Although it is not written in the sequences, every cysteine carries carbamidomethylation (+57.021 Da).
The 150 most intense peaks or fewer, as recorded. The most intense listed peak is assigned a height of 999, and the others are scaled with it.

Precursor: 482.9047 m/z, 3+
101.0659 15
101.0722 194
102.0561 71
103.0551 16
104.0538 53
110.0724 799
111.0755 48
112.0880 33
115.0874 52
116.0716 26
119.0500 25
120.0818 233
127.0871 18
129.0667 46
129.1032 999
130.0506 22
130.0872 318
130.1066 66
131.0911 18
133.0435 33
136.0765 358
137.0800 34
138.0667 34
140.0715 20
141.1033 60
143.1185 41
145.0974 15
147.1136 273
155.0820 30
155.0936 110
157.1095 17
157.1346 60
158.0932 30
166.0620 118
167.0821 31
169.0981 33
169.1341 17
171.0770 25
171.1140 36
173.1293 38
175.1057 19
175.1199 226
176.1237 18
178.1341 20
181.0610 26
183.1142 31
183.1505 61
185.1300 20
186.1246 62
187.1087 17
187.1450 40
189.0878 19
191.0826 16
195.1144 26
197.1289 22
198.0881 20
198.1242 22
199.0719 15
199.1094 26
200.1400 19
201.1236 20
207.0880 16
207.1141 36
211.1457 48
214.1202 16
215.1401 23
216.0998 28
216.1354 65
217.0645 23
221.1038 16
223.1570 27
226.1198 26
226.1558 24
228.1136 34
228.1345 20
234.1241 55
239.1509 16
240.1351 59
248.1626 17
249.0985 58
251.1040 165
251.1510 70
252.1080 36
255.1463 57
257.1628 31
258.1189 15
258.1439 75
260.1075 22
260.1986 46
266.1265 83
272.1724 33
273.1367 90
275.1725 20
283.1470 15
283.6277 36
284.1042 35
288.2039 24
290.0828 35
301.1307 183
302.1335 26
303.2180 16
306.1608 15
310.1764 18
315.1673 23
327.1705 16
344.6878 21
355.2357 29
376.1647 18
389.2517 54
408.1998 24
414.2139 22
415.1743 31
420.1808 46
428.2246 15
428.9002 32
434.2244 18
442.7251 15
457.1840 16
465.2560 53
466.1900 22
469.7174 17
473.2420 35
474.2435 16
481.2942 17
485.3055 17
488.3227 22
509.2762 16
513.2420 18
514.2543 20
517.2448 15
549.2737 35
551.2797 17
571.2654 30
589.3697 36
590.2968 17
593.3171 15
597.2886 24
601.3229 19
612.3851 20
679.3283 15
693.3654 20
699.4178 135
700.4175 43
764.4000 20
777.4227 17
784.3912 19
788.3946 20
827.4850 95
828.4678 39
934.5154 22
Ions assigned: 147.11 = y1; 275.17 = y2; 509.28 = y4; 517.24 = y8(2+); 251.15 = b2; 414.21 = b3; 551.28 = b4; 679.33 = b5; 469.72 = b7(2+); 513.24 = b8(2+); 129.10 = y1-18; 130.09 = y1-17; 257.16 = y2-18; 258.14 = y2-17; 223.16 = a2; 101.07 = immonium Q; 104.05 = immonium M; 110.07 = immonium H; 120.08 = immonium F; 136.08 = immonium Y; 111.08 = immonium H+i; 130.11 = y1-18+i; 131.09 = y1-17+i; 137.08 = immonium Y+i
Possible peptides:
1) IHYHQMQSFQK (90%)
Calculated monoisotopic mass: 1445.6874 Da; Explained intensity: 45%; Bond coverage: 8 of 10; Protein match: Cholesterol side-chain cleavage enzyme, mitochondrial (Cyp11a1, Q9QZ82); Location: 71-81; Organism: Mus musculus; Precursor neutral mass: 1445.692 Da

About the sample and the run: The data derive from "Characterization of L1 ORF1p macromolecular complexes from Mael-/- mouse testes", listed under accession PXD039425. The sample was taken from Mus musculus. Sample details: strain: C57BL/6; material: testis extract; genotype: Mael knockout; time: 3 months of age; treatment: anti-ORF1p immunoprecipitation; rnase treatment: none. The peptides result from digestion with trypsin. Spectra from Q Exactive, fragmentation method HCD.